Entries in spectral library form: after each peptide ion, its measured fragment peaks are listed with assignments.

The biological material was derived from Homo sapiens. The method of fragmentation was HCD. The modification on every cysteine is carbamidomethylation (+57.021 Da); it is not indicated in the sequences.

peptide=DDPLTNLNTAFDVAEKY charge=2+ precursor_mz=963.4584
m=136.075 h=819 Y immonium / m=147.113 h=579 / m=154.187 h=502 / m=171.112 h=481 internal-VA / m=183.087 h=489 / m=183.149 h=9999 internal-PL-CO / m=185.055 h=475 / m=199.179 h=568
m=203.066 h=500 a2 / m=204.134 h=669 / m=211.144 h=4799 internal-PL / m=213.087 h=727 internal-DP / m=213.160 h=526 / m=215.138 h=928 internal-LT / m=216.098 h=2364 internal-TN / m=227.101 h=452
m=228.134 h=994 internal-NL / m=240.134 h=4606 internal-EK-H2O / m=251.702 h=492 / m=258.145 h=716 internal-EK / m=287.134 h=729 internal-NTA / m=294.181 h=4480 internal-PLT-H2O / m=298.136 h=591 / m=310.104 h=1629 b3-H2O
m=310.139 h=2116 / m=310.175 h=5292 y2 / m=311.173 h=599 internal-LTN-H2O / m=312.191 h=2842 internal-PLT / m=315.203 h=1841 / m=326.169 h=3115 internal-DPL / m=328.114 h=6884 b3 / m=329.183 h=523 internal-LTN
m=409.214 h=691 / m=426.234 h=2082 internal-PLTN / m=430.144 h=732 / m=439.219 h=550 y3 / m=441.197 h=2136 b4 / m=497.230 h=501 / m=501.281 h=748 / m=504.247 h=477
m=510.254 h=2522 y4 / m=524.235 h=710 b5-H2O / m=539.318 h=776 internal-PLTNL / m=542.244 h=2033 b5 / m=543.229 h=739 / m=609.324 h=2026 y5 / m=621.255 h=573 / m=699.382 h=2053
m=724.350 h=2458 y6 / m=769.378 h=1055 b7 / m=788.356 h=556 / m=846.452 h=803 / m=848.390 h=567 / m=871.414 h=2157 y7 / m=942.443 h=813 / m=1043.508 h=682 y9
m=1087.545 h=709 / m=1157.544 h=2529 y10 / m=1161.568 h=4426 / m=1270.630 h=1943 y11 / m=1276.608 h=659 / m=1384.673 h=2739 y12 / m=1468.694 h=730 y13-NH3 / m=1485.724 h=2917 y13
Confidence: near certain, 98%

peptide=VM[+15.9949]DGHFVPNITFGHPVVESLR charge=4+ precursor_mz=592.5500
m=110.072 h=1863 H immonium / m=120.081 h=3171 F immonium / m=129.103 h=623 / m=166.086 h=1213 / m=167.093 h=629 internal-GH-CO / m=169.135 h=569 / m=175.119 h=959 y1 / m=195.088 h=612 internal-GH
m=212.103 h=3015 internal-PN / m=239.096 h=1194 / m=244.166 h=937 / m=275.213 h=997 / m=278.614 h=689 b5++ / m=285.010 h=1743 / m=298.214 h=720 / m=299.062 h=1247
m=310.116 h=568 internal-DGH / m=325.189 h=548 internal-PNI / m=338.150 h=532 / m=342.156 h=775 internal-GHF / m=352.148 h=2199 b6++ / m=355.070 h=9999 / m=373.082 h=673 / m=375.238 h=771 y3
m=387.685 h=1451 / m=400.236 h=1178 y7++ / m=415.209 h=805 / m=443.209 h=784 / m=458.241 h=545 internal-FVPN / m=468.767 h=646 y8++ / m=504.279 h=559 y4 / m=507.233 h=645 b9++
m=522.619 h=901 y14+++ / m=528.227 h=604 a5 / m=537.318 h=599 / m=556.216 h=2780 b5 / m=570.816 h=1169 y10++ / m=570.916 h=3435 / m=603.346 h=1777 y5 / m=621.338 h=2646 y11++
m=639.295 h=938 / m=643.360 h=594 / m=675.298 h=1037 a6 / m=677.877 h=1367 y12++ / m=678.394 h=877 / m=702.419 h=806 y6 / m=703.287 h=2978 b6 / m=721.369 h=699
m=734.900 h=1454 y13++ / m=738.358 h=859 b7-CH4SO / m=739.382 h=982 / m=767.384 h=620 / m=768.426 h=577 / m=774.367 h=665 a7 / m=774.920 h=773 y14-NH3++ / m=783.425 h=2496 y14++
m=783.927 h=3278 y14++ isotope / m=799.468 h=9511 y7 / m=802.354 h=2737 b7 / m=936.538 h=901 y8 / m=993.544 h=1659 y9 / m=1013.458 h=964 b9 / m=1140.614 h=1227 y10 / m=1241.668 h=1105 y11
Confidence: very likely, 90%